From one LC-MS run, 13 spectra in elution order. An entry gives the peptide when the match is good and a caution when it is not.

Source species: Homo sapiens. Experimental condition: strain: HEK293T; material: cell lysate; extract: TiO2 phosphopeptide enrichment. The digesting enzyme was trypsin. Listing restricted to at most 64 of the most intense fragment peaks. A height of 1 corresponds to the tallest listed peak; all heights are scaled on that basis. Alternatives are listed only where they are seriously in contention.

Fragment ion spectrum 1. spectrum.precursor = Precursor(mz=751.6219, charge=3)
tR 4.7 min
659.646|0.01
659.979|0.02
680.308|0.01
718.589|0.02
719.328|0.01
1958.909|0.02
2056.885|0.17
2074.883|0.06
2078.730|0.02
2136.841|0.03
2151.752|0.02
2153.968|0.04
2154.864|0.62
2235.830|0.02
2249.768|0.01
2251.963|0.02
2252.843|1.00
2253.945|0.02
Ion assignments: no assignments
Leading candidate: not identified
Neutral mass: 2251.844 Da

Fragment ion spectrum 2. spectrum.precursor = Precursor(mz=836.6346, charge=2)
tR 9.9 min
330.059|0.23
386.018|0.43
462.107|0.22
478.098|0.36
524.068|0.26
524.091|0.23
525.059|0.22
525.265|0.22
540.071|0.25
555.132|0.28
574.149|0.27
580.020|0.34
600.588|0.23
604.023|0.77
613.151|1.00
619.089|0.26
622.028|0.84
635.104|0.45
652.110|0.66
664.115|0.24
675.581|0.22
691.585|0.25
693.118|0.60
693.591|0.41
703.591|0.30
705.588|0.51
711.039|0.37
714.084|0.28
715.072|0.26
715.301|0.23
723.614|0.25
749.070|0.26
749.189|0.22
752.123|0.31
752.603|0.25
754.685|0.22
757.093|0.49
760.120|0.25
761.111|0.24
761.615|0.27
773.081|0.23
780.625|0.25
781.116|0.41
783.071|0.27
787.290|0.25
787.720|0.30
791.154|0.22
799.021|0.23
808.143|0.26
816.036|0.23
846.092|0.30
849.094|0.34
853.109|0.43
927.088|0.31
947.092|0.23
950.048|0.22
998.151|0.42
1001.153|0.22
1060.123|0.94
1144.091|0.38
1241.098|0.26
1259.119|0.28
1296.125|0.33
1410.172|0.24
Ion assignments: no assignments
Leading candidate: no reliable match
Neutral mass: 1671.255 Da

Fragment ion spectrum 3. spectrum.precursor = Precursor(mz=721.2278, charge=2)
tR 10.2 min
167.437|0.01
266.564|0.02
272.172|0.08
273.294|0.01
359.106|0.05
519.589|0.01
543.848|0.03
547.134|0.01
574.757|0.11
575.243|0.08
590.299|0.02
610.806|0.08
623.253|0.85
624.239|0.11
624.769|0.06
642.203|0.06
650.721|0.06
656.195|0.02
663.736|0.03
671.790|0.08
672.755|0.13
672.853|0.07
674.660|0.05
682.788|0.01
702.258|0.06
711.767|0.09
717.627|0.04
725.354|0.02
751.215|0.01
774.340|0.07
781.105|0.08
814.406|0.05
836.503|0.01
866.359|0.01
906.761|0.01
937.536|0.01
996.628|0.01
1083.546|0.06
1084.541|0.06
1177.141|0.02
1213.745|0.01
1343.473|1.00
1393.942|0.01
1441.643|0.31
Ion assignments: no assignments
Leading candidate: no peptide assigned
Neutral mass: 1440.441 Da

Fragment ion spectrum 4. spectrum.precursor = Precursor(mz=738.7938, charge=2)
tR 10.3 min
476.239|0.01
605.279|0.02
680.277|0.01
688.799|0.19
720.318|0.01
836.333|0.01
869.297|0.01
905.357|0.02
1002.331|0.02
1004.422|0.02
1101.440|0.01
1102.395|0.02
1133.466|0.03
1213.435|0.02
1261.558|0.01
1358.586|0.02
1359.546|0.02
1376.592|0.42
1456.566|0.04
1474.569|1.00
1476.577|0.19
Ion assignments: no assignments
Leading candidate: no peptide assigned
Neutral mass: 1475.573 Da

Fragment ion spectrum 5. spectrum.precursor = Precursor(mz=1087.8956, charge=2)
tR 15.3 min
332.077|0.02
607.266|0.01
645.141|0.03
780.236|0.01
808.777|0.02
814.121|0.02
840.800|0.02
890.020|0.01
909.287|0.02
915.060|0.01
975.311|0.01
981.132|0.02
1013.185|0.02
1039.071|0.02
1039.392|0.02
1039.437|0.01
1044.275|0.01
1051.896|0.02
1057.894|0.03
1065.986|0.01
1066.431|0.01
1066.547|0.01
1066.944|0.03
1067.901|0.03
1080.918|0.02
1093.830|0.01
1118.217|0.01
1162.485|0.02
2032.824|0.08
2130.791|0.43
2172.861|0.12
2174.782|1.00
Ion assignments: no assignments
Leading candidate: no peptide assigned
Neutral mass: 2173.777 Da

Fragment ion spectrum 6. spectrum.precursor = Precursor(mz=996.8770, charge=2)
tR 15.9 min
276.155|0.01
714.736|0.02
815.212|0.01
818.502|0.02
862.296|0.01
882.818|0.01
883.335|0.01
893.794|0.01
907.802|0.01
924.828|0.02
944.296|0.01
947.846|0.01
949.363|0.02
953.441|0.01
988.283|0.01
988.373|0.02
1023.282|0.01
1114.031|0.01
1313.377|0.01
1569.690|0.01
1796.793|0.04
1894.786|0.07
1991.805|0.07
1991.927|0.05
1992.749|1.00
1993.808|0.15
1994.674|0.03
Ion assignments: no assignments
Leading candidate: unidentified
Neutral mass: 1991.739 Da

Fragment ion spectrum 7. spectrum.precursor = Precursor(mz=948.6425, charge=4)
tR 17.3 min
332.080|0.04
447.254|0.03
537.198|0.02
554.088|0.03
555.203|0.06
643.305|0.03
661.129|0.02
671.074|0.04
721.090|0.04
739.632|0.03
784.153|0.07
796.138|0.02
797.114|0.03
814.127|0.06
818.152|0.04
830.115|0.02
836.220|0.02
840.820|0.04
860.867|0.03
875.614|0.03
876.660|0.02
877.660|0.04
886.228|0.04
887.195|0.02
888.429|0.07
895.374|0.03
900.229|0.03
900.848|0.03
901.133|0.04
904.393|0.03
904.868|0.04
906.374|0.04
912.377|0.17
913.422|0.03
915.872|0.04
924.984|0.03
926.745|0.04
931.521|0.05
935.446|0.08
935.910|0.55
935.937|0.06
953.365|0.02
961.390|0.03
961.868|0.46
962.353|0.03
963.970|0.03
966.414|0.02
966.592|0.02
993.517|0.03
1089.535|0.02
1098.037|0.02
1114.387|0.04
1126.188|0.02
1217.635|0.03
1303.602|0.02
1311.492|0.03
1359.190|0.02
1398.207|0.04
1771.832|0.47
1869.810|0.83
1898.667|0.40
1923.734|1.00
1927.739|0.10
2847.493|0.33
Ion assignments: no assignments
Leading candidate: no reliable match
Neutral mass: 3790.541 Da

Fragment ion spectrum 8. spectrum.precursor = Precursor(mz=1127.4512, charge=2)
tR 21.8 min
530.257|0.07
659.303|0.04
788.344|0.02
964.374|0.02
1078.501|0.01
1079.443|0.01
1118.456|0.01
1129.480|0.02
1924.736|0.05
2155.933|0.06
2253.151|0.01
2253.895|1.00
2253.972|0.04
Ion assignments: no assignments
Leading candidate: unknown
Neutral mass: 2252.888 Da

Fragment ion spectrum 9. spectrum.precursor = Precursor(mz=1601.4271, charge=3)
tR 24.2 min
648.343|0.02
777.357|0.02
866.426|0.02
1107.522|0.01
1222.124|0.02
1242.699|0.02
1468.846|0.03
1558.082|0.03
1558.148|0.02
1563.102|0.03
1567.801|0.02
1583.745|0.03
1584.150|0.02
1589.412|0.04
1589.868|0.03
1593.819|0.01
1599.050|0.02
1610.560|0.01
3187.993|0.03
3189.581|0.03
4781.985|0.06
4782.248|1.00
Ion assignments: no assignments
Leading candidate: no confident match
Neutral mass: 4801.259 Da

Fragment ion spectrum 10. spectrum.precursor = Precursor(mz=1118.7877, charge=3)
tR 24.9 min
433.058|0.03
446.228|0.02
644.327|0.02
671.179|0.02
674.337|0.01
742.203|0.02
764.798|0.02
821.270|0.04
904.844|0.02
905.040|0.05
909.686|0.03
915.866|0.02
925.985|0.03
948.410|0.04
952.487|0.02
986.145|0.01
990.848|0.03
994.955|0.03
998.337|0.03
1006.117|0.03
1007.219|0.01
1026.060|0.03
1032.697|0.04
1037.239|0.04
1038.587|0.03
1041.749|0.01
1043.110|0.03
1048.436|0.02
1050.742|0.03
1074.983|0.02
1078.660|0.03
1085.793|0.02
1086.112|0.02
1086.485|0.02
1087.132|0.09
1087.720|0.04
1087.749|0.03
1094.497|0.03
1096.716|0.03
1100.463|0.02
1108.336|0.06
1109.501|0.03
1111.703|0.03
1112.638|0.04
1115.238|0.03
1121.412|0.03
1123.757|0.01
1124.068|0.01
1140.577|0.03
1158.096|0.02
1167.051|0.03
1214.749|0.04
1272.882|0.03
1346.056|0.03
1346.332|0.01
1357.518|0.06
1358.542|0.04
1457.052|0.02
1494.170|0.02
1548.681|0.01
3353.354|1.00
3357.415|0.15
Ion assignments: no assignments
Leading candidate: unidentified
Neutral mass: 3353.341 Da

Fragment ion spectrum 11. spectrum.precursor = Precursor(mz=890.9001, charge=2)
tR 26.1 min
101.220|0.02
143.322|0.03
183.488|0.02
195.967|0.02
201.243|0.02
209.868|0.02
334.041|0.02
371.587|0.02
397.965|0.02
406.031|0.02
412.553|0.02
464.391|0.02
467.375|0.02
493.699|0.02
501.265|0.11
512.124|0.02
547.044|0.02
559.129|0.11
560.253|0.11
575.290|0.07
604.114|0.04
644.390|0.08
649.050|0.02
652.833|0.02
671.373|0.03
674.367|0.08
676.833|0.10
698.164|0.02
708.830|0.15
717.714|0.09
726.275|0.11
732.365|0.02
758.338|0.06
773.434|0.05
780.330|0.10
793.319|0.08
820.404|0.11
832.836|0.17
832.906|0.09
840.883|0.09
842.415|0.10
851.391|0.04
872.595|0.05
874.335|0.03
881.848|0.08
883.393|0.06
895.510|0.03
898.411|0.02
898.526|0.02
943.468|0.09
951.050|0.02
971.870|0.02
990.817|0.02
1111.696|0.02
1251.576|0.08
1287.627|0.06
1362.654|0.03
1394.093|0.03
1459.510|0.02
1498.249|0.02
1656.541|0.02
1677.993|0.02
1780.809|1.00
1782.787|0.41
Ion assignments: no assignments
Leading candidate: no peptide assigned
Neutral mass: 1779.786 Da

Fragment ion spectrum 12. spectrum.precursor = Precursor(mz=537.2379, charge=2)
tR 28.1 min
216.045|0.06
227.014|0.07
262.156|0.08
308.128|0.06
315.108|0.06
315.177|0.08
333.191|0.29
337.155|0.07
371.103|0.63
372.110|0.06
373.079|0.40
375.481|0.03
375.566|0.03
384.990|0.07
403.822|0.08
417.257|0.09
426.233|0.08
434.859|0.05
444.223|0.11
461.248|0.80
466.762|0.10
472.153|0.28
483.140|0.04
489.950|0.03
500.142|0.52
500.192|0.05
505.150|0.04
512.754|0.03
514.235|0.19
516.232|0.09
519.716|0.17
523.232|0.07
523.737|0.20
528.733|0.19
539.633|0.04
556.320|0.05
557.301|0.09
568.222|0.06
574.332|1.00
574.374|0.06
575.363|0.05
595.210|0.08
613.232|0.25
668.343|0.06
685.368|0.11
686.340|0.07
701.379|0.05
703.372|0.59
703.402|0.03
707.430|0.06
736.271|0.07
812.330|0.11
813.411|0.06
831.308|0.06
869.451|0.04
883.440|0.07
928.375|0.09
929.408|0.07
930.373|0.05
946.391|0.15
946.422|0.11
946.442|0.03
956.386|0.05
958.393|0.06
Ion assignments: no assignments
Leading candidate: none found
Neutral mass: 1072.461 Da

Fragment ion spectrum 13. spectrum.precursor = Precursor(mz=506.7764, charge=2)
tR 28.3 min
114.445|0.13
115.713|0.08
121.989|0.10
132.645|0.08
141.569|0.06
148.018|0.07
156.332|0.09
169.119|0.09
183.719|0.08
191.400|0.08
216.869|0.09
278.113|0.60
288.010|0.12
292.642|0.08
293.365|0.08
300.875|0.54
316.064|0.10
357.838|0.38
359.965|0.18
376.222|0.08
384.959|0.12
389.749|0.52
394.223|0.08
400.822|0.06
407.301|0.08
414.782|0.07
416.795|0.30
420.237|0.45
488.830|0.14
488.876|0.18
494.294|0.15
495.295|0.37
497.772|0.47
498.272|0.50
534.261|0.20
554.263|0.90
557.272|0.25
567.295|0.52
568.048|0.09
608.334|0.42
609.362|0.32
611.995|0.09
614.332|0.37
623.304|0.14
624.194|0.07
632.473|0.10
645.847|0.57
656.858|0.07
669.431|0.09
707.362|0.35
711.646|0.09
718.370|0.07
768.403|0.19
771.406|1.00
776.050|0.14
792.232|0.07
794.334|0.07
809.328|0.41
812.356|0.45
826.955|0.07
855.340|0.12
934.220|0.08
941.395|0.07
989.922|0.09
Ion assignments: 494.294 [y4], 608.334 [y5 +N], 771.406 [y6 +Y], 614.332 [b5-H2O], 497.772 [precursor-H2O++], 498.272 [precursor-NH3++], 554.263 [internal YNIY]
Leading candidate: QLYNIYAK
Chance of being right: 0.35
Neutral mass: 1011.538 Da